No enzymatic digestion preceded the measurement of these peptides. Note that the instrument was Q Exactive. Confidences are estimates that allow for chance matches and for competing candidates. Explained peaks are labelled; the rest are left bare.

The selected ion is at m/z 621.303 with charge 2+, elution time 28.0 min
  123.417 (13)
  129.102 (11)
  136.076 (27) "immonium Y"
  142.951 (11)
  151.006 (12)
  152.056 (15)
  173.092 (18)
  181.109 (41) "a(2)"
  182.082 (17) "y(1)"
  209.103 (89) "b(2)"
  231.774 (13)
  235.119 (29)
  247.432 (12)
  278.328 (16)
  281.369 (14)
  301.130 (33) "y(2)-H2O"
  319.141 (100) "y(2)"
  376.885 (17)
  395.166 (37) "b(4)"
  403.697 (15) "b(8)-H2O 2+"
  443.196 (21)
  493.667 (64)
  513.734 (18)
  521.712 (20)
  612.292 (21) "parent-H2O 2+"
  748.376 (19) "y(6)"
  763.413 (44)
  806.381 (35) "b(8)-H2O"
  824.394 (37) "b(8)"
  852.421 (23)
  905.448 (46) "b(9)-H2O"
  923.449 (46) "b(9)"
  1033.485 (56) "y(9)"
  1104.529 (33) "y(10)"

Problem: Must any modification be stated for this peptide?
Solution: No modifications to list.

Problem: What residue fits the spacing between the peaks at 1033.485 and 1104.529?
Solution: Delta = 71.044; match: alanine (A) (residue mass 71.037).

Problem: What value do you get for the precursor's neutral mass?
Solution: Evaluating 2 × (m/z − 1.00728) gives 1240.591 Da.

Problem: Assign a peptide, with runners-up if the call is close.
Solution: HAADVTQTVHY
Probability correct: 99%